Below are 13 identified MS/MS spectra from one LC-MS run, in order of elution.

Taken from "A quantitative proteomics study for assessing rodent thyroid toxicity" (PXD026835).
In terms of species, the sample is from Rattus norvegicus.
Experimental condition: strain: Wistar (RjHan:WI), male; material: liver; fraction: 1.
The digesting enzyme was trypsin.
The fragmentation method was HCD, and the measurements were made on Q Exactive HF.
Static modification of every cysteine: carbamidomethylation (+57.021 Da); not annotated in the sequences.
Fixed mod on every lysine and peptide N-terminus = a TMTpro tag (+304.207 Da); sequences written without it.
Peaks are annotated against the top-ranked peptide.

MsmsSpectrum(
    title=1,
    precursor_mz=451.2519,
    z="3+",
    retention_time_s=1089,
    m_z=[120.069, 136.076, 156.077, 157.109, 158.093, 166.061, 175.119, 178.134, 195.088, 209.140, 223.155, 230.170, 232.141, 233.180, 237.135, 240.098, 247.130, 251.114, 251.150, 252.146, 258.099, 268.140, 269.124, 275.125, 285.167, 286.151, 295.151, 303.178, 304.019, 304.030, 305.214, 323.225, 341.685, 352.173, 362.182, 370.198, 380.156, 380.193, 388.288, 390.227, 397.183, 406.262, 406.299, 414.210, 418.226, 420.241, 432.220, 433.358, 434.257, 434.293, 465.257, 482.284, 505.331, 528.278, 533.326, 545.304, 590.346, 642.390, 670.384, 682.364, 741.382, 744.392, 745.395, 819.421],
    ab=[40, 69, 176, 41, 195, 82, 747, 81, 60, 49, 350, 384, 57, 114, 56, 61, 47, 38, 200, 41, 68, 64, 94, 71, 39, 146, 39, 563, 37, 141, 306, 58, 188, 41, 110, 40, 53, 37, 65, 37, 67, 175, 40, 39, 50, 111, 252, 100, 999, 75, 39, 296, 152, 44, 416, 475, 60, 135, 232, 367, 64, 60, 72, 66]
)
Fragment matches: y1-H2O 157.11 | y1-NH3 158.09 | y1 175.12 | int. VH-CO 209.14 | int. HI-CO 223.16 | int. VH 237.14 | int. HH-CO 247.13 | int. HI 251.15 | int. HH 275.13 | y2-H2O 285.17 | y2-NH3 286.15 | y2 303.18 | intact tag 305.21 | y5++ 341.69 | int. HIE-H2O 362.18 | int. HIE 380.19 | a1 406.26 | y3-H2O 414.21 | y3 432.22 | b1 434.26 | a2 505.33 | y4-NH3 528.28 | b2 533.33 | y4 545.30 | a3 642.39 | b3 670.38 | y5 682.36 | y6 819.42
Putative IDs:
* EVHHIEQR (firm, 99%)
Backbone bonds with an ion: 7 of 7 | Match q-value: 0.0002 | Protein match: Peroxisomal bifunctional enzyme (Ehhadh, P07896) | Taxon: Rattus norvegicus

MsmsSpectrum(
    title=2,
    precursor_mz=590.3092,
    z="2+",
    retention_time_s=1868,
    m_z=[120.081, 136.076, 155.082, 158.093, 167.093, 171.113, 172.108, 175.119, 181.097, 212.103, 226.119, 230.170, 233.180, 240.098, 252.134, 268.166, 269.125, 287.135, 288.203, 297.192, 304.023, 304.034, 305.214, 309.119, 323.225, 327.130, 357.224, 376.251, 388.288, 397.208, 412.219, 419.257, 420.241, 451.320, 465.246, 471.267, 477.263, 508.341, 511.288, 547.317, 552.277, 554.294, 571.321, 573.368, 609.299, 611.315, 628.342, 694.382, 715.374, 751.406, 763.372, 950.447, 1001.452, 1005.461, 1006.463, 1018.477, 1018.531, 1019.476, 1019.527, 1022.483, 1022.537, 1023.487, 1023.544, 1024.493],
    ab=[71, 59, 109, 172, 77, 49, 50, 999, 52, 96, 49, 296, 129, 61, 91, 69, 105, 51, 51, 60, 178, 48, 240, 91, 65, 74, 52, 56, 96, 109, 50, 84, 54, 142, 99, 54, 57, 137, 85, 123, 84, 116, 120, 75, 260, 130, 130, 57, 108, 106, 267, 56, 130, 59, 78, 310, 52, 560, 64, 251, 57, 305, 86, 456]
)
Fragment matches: y1-NH3 158.09 | y1 175.12 | int. GPG 212.10 | int. PGL 268.17 | y2-NH3 287.14 | intact tag 305.21 | int. PGLE 397.21 | b1 465.25 | b2 552.28 | y5-NH3 554.29 | y5 571.32 | b3 609.30 | y6-NH3 611.32 | y6 628.34 | y7 715.37 | b5 763.37
Putative IDs:
* CSGPGLER (firm, 99%)
Backbone bonds with an ion: 5 of 7 | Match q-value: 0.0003 | Protein match: Filamin A (Flna, A0A8I5ZV49) | Taxon: Rattus norvegicus

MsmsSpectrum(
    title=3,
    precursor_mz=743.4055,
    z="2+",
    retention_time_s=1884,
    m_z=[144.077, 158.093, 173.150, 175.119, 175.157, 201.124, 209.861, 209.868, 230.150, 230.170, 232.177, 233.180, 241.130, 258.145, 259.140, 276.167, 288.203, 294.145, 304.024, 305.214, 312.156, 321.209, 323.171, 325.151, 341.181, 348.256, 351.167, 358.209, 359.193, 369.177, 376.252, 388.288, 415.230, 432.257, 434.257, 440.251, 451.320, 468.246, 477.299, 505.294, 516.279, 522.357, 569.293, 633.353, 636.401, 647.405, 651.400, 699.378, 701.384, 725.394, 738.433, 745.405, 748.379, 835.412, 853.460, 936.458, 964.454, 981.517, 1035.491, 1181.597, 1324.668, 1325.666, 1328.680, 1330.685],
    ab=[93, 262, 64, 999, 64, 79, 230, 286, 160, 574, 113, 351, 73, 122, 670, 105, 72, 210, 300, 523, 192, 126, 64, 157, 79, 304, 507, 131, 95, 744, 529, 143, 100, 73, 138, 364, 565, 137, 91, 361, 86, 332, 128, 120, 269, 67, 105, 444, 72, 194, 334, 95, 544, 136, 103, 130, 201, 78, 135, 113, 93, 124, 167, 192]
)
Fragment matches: intact tag 305.21 | a1 348.26 | b1 376.25 | y1 451.32 | a2 477.30 | b2 505.29 | y2 522.36 | b3 633.35 | y3 651.40 | y4 738.43 | b4 748.38 | b5 835.41 | y5 853.46 | a6 936.46 | b6 964.45 | y6 981.52 | b7 1035.49
Putative IDs:
* AEQDSEAK (firm, 99%)
Backbone bonds with an ion: 7 of 7 | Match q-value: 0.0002 | Protein match: Serine beta-lactamase-like protein LACTB, mitochondrial (Lactb, D3ZFJ6) | Taxon: Rattus norvegicus

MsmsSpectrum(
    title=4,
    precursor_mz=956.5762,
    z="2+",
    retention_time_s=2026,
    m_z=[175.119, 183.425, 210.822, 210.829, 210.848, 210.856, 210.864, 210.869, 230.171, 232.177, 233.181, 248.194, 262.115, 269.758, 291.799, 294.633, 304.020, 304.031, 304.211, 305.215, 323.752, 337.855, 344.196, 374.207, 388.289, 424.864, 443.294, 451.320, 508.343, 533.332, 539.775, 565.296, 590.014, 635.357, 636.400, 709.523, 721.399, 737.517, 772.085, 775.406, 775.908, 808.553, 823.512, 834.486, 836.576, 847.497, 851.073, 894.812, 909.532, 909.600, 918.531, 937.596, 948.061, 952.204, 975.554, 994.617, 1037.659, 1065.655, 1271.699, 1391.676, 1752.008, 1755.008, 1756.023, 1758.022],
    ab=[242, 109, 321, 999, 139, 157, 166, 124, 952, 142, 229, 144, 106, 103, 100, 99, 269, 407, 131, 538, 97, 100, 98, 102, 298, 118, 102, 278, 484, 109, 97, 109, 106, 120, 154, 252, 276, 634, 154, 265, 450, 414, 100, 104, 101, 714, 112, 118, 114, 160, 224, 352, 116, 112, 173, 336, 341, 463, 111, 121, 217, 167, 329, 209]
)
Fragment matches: intact tag 305.22 | y1 451.32 | y2 508.34 | b5++ 533.33 | y3 636.40 | a1 709.52 | b1 737.52 | b2 808.55 | y5 847.50 | a3 909.60 | y6 918.53 | b3 937.60 | p-NH3++ 948.06 | y7 975.55 | b4 994.62 | a5 1037.66 | b5 1065.66
Putative IDs:
* KAEGAPNQGK (firm, 99%)
Backbone bonds with an ion: 8 of 9 | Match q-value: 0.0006 | Protein match: Ribosome-binding protein 1 (Rrbp1, F1M853) | Taxon: Rattus norvegicus

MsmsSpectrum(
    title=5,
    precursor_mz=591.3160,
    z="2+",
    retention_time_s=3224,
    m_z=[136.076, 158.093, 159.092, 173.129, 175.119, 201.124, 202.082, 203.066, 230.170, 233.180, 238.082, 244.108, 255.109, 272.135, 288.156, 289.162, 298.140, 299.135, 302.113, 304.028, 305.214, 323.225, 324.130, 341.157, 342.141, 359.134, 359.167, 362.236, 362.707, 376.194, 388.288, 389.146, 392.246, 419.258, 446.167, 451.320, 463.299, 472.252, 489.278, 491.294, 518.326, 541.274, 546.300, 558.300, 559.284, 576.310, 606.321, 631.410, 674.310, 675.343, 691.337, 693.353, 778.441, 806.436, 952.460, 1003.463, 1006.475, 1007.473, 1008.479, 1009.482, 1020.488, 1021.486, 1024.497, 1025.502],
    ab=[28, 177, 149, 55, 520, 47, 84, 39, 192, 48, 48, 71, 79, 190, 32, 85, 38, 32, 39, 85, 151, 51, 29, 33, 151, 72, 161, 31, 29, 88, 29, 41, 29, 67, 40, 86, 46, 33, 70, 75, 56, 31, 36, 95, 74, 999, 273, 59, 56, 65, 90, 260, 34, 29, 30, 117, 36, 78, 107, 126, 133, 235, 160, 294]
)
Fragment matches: y1-NH3 158.09 | immonium W 159.09 | int. SI-CO 173.13 | y1 175.12 | int. SI 201.12 | int. SN 202.08 | int. DS 203.07 | y2-NH3 272.14 | int. SIS 288.16 | y2 289.16 | intact tag 305.21 | y3-NH3 359.17 | y3 376.19 | a1 463.30 | y4-NH3 472.25 | y4 489.28 | b1 491.29 | y5-H2O 558.30 | y5-NH3 559.28 | y5 576.31 | b2 606.32 | y6-NH3 674.31 | b3-H2O 675.34 | y6 691.34 | b3 693.35 | a4 778.44 | b4 806.44
Putative IDs:
* WDSISNR (firm, 99%)
Backbone bonds with an ion: 6 of 6 | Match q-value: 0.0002 | Protein match: Regucalcin (Rgn, Q03336) | Taxon: Rattus norvegicus

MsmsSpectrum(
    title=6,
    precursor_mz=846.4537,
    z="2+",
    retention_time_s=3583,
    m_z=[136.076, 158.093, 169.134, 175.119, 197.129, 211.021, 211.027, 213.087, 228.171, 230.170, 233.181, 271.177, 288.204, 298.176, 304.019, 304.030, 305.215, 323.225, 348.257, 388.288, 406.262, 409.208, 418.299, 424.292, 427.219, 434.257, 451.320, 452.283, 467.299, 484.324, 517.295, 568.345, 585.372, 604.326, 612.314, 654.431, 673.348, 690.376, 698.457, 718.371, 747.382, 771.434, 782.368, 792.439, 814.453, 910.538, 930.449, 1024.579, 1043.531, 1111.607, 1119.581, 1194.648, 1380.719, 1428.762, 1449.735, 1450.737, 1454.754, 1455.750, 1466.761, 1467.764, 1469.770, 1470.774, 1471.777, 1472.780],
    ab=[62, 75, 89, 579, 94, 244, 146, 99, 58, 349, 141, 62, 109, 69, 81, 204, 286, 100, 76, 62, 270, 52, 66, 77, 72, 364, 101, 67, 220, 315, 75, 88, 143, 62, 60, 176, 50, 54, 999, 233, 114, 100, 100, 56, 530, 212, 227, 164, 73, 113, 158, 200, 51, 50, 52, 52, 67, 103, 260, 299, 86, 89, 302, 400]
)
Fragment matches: y1-NH3 158.09 | y1 175.12 | y2-NH3 271.18 | y2 288.20 | int. TPV 298.18 | intact tag 305.22 | a1 406.26 | int. PDIT 427.22 | b1 434.26 | y4-NH3 467.30 | y4 484.32 | b2-CH4SO 517.30 | y5-NH3 568.35 | y5 585.37 | b3-CH4SO 604.33 | y6 698.46 | b4-CH4SO 718.37 | b4 782.37 | p-CH4SO++ 814.45 | y8 910.54 | b6-CH4SO 930.45 | y9 1024.58 | b7-CH4SO 1043.53 | y10 1111.61 | y11-CH4SO 1194.65
Putative IDs:
* EM[Oxidation]SNPDITPVLR (firm, 99%)
Backbone bonds with an ion: 9 of 11 | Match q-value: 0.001 | Protein match: Estradiol 17-beta-dehydrogenase 2 (Hsd17b2, Q62730) | Taxon: Rattus norvegicus

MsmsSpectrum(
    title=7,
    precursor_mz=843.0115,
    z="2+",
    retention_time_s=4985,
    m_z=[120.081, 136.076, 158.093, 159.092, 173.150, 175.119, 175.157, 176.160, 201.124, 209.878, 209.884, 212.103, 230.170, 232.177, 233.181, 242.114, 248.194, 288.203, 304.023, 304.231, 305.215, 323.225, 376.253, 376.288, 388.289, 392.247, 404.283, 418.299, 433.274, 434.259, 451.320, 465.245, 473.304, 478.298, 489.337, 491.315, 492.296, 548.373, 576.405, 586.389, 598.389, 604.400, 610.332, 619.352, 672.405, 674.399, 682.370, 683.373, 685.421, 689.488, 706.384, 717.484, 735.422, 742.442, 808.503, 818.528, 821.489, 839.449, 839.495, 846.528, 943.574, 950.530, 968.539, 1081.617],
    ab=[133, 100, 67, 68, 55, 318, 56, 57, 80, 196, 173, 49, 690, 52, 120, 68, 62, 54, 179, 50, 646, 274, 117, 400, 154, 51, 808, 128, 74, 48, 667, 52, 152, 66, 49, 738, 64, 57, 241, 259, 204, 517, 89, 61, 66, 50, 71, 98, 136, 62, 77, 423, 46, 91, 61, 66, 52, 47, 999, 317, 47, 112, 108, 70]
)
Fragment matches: immonium F 120.08 | int. SI 201.12 | int. PGS 242.11 | intact tag 305.22 | a1 376.29 | b1 404.28 | y1 451.32 | b2-H2O 473.30 | b2 491.32 | a3 576.41 | b3-H2O 586.39 | y2 598.39 | b3 604.40 | y3 685.42 | a4 689.49 | b4 717.48 | y4 742.44 | a5 818.53 | y5-H2O 821.49 | y5 839.50 | b5 846.53 | b6 943.57 | y6-H2O 950.53 | y6 968.54 | y7 1081.62
Putative IDs:
* VSIIEPGSFK (firm, 99%)
Backbone bonds with an ion: 9 of 9 | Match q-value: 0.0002

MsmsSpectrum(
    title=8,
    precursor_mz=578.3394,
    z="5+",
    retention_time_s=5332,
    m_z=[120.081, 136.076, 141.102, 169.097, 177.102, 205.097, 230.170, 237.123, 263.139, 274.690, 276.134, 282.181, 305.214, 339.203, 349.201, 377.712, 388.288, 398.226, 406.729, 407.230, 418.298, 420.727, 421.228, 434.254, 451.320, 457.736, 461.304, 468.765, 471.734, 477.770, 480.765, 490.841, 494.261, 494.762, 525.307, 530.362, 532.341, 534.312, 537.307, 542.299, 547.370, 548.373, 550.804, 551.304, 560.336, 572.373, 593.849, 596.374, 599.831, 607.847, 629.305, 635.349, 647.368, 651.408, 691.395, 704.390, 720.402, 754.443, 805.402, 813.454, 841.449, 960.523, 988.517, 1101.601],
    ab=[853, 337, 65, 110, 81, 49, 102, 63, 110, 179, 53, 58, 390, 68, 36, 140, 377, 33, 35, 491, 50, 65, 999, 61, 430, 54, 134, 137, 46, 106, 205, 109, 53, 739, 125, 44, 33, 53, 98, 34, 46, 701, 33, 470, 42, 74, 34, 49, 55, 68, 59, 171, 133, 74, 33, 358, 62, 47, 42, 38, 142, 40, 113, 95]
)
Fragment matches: immonium F 120.08 | immonium Y 136.08 | int. PA-CO 141.10 | int. PA 169.10 | int. GF-CO 177.10 | int. GF 205.10 | y2++ 274.69 | int. IPA 282.18 | intact tag 305.21 | int. PALG 339.20 | b1 418.30 | b5++ 421.23 | y1 451.32 | y3++ 490.84 | b6++ 494.76 | y2-H2O 530.36 | b2 532.34 | b7-H2O++ 542.30 | y2 548.37 | b7++ 551.30 | y4++ 572.37 | int. YK 596.37 | b8++ 599.83 | b9++ 635.35 | b3 647.37 | y6++ 651.41 | b4 704.39 | b11++ 720.40 | int. GTYK 754.44 | a5 813.45 | b5 841.45 | a6 960.52 | b6 988.52 | b7 1101.60
Putative IDs:
* LNDGHFIPALGFGTYKPK (firm, 99%)
Backbone bonds with an ion: 15 of 17 | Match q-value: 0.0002

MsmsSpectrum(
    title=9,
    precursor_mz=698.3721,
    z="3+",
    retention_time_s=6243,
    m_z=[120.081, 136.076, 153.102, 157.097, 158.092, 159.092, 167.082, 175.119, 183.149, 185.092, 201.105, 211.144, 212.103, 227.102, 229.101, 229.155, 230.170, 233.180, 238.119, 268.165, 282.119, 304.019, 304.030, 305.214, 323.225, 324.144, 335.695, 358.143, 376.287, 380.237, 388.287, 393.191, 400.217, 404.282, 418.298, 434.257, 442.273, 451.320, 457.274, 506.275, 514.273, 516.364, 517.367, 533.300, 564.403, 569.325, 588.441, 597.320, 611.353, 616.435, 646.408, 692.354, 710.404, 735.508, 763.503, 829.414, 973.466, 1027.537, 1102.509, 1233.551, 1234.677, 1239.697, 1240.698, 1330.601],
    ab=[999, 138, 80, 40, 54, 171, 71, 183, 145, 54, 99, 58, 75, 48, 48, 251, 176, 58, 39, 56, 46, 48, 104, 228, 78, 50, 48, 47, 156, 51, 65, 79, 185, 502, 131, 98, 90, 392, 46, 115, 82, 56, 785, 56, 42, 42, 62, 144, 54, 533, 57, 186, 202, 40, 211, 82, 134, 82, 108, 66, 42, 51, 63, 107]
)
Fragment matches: immonium F 120.08 | y1-NH3 158.09 | immonium W 159.09 | y1 175.12 | int. PM-CO 201.11 | int. PM 229.10 | int. GSH 282.12 | intact tag 305.21 | int. HW 324.14 | int. PME 358.14 | a1 376.29 | y3 393.19 | b1 404.28 | y4 506.28 | b2 517.37 | a3 588.44 | b3 616.44 | y5 692.35 | a4 735.51 | b4 763.50 | y6 829.41 | y8 973.47 | y9 1102.51 | y10 1233.55 | y11 1330.60
Putative IDs:
* VLVFPMEGSHWLSMR (firm, 99%)
Backbone bonds with an ion: 12 of 14 | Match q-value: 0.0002

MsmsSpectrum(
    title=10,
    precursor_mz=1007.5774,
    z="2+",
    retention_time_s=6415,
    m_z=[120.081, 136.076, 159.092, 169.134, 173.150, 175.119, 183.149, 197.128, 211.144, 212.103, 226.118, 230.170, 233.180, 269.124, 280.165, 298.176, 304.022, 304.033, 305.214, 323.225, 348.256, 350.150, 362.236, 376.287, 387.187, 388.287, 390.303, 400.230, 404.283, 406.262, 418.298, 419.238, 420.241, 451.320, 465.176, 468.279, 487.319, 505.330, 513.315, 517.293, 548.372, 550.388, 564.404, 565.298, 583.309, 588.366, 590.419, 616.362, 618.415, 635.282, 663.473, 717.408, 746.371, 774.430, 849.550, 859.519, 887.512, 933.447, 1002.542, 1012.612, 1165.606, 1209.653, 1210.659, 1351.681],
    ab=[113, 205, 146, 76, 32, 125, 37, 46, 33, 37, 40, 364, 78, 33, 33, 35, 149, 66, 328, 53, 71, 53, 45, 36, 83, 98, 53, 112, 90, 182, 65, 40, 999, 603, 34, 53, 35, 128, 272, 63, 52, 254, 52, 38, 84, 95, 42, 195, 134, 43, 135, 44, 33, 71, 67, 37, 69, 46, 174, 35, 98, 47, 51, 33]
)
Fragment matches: immonium Y 136.08 | immonium W 159.09 | int. PV-CO 169.13 | int. PV 197.13 | int. PVT-H2O 280.17 | int. PVT 298.18 | intact tag 305.21 | int. YW 350.15 | int. TGLD 387.19 | b1 420.24 | y1 451.32 | int. DYW 465.18 | int. PVTGL 468.28 | b2 517.29 | y2 550.39 | int. PVTGLD 583.31 | a3 588.37 | b3 616.36 | y3 663.47 | b4 717.41 | b5 774.43 | y4 849.55 | a6 859.52 | b6 887.51 | b7 1002.54 | y5 1012.61 | b8 1165.61 | b9 1351.68
Putative IDs:
* DPVTGLDYWIVK (firm, 99%)
Backbone bonds with an ion: 11 of 11 | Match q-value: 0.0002 | Protein match: Dipeptidyl peptidase 1 (Ctsc, P80067) | Taxon: Rattus norvegicus

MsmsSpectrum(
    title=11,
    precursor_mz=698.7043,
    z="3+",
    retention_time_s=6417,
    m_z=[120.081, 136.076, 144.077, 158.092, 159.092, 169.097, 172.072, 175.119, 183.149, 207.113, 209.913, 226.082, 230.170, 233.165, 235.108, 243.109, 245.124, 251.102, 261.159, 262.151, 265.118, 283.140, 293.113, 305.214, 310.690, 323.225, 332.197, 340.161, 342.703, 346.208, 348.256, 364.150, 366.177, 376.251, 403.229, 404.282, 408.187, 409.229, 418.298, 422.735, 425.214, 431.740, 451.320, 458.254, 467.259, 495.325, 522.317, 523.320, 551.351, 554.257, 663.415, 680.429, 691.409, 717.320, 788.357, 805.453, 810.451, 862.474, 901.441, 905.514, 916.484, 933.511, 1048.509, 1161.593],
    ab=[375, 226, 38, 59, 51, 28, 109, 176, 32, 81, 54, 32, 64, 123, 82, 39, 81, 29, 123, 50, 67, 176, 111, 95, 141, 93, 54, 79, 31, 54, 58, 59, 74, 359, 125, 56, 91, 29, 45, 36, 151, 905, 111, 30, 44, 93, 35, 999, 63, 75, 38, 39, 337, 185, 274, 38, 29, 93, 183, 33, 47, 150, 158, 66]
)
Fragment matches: immonium F 120.08 | immonium Y 136.08 | int. NG-CO 144.08 | y1-NH3 158.09 | int. PA 169.10 | int. NG 172.07 | y1 175.12 | int. AY-CO 207.11 | int. LF-CO 233.17 | int. AY 235.11 | int. ANG 243.11 | y2-NH3 245.12 | int. YS 251.10 | int. LF 261.16 | y2 262.15 | int. YE-CO 265.12 | int. PAN 283.14 | int. YE 293.11 | intact tag 305.21 | int. ALF 332.20 | int. PANG 340.16 | a1 348.26 | int. AYE 364.15 | b1 376.25 | y3-NH3 408.19 | y3 425.21 | a2 495.33 | b2 523.32 | y4 554.26 | a4 663.42 | b4 691.41 | y5 717.32 | y6 788.36 | b5 805.45 | b6 862.47 | y7 901.44 | a7 905.51 | b7-NH3 916.48 | b7 933.51 | y8 1048.51 | y9 1161.59
Putative IDs:
* AFPANGALFLAYEYSR (firm, 99%)
Backbone bonds with an ion: 14 of 15 | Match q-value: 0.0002 | Protein match: Mitochondrial ornithine transporter 1 (Slc25a15, A0A0G2K309) | Taxon: Rattus norvegicus

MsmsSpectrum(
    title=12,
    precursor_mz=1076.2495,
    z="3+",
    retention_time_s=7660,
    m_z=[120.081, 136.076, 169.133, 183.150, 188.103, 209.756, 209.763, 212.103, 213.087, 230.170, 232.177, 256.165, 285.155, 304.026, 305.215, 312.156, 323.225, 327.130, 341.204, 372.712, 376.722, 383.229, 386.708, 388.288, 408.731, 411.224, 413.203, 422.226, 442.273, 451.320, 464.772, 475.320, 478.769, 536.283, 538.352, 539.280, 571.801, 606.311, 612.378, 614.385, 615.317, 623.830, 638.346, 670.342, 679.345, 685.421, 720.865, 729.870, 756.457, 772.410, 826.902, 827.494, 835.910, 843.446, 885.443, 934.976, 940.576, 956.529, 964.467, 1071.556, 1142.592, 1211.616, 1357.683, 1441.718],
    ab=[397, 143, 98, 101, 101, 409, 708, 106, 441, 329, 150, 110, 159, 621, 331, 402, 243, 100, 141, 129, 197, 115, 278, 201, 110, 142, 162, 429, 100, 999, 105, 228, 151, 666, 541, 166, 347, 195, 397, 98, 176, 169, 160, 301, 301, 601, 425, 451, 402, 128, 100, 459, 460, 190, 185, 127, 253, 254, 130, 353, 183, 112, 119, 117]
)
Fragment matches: immonium F 120.08 | int. PD 213.09 | int. LAA 256.17 | intact tag 305.22 | int. PDV 312.16 | b4++ 386.71 | int. PDVV 411.22 | int. TPDV 413.20 | b5++ 422.23 | y1 451.32 | b2 475.32 | b6++ 478.77 | b7++ 536.28 | y2 538.35 | b8++ 571.80 | b9-H2O++ 606.31 | b3 612.38 | b9++ 615.32 | b10-H2O++ 670.34 | b10++ 679.35 | y3 685.42 | b11-H2O++ 720.87 | b11++ 729.87 | y4 756.46 | b4 772.41 | b13-H2O++ 826.90 | y5 827.49 | b13++ 835.91 | b5 843.45 | b14++ 885.44 | b15++ 934.98 | y6 940.58 | b6 956.53 | b7 1071.56 | b8 1142.59 | b9-H2O 1211.62 | b10 1357.68 | b11-NH3 1441.72
Putative IDs:
* GIHCAIDASQTPDVVFASILAAFSK (firm, 99%)
Backbone bonds with an ion: 19 of 24 | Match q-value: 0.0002 | Protein match: Adenylate kinase 2, mitochondrial (Ak2, P29410) | Taxon: Rattus norvegicus

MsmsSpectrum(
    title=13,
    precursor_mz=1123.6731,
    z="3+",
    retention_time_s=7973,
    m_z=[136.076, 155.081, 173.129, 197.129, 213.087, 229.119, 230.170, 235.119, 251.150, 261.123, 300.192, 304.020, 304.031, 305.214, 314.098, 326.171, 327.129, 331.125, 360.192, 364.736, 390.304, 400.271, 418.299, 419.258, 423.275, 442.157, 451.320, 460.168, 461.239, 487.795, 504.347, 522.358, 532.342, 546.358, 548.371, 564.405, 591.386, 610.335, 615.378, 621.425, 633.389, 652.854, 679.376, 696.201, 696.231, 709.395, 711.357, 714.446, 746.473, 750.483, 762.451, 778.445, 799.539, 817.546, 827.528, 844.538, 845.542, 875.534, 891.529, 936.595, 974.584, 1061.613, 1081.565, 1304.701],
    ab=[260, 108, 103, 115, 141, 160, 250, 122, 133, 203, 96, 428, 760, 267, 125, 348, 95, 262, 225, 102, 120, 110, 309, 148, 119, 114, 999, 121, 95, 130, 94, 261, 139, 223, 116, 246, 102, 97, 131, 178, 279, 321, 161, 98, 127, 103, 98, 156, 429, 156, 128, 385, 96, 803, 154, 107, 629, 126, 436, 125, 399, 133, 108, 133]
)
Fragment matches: immonium Y 136.08 | int. SLV 300.19 | intact tag 305.21 | int. SQD 331.13 | int. PYV 360.19 | a1 390.30 | b1 418.30 | y1 451.32 | int. ESQD 460.17 | y2-H2O 504.35 | y2 522.36 | b2 546.36 | int. PYVLH 610.34 | b3-H2O 615.38 | y3 621.43 | b3 633.39 | b4 746.47 | y5 817.55 | b5-H2O 827.53 | b5 845.54 | b6 974.58 | b7 1061.61 | b9 1304.70
Putative IDs:
* LQSLVESQDLVISLLPYVLHPVVAK (firm, 99%)
Backbone bonds with an ion: 12 of 24 | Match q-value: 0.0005